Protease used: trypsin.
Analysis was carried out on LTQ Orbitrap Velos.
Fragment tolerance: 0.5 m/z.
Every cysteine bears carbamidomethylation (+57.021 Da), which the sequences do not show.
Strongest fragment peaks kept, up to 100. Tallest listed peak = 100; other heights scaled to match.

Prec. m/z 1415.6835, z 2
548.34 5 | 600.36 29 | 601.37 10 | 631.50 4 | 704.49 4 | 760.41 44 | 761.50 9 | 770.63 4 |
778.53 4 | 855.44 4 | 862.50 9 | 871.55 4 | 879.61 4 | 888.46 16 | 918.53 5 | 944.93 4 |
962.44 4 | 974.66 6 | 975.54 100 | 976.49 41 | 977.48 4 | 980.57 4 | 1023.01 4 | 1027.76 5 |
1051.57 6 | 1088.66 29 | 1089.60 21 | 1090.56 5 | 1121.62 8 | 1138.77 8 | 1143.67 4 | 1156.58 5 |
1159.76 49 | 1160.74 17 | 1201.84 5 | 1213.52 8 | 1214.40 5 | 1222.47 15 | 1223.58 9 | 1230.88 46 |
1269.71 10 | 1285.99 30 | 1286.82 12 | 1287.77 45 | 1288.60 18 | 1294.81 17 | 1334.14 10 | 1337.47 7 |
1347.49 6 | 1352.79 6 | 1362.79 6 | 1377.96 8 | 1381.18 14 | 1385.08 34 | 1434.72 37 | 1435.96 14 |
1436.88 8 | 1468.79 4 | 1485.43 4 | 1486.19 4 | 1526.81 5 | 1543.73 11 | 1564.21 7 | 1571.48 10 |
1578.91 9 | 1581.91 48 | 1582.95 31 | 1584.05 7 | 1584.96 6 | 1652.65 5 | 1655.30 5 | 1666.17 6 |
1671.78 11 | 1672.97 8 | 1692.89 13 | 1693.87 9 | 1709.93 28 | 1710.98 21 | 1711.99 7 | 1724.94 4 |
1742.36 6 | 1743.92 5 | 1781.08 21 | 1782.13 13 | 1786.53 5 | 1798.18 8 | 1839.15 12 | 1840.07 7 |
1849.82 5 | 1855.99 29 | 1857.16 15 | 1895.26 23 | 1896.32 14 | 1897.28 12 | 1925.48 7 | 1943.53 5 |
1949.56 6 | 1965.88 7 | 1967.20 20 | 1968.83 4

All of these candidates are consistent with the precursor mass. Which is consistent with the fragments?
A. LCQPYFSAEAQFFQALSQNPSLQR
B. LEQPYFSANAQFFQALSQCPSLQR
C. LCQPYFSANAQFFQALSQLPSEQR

Candidate B.

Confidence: 99%
What each peak is:
  600.36 y_5
  601.37 y_5 isotope
  631.50 b_5
  760.41 y_6
  778.53 b_6
  855.44 y_14^2+
  871.55 y_7-NH3
  888.46 y_7
  918.53 b_8-H2O
  975.54 y_8
  976.49 y_8 isotope
  1088.66 y_9
  1089.60 y_9 isotope
  1121.62 b_10
  1159.76 y_10
  1160.74 y_10 isotope
  1230.88 y_21^2+
  1269.71 y_11-H2O
  1287.77 y_11
  1288.60 y_11 isotope
  1294.81 y_22^2+
  1434.72 y_12
  1526.81 b_13-NH3
  1543.73 b_13
  1581.91 y_13
  1582.95 y_13 isotope
  1671.78 b_14
  1672.97 b_14 isotope
  1692.89 y_14-NH3
  1693.87 y_14-NH3 isotope
  1709.93 y_14
  1710.98 y_14 isotope
  1724.94 b_15-H2O
  1781.08 y_15
  1782.13 y_15 isotope
  1855.99 b_16
  1857.16 b_16 isotope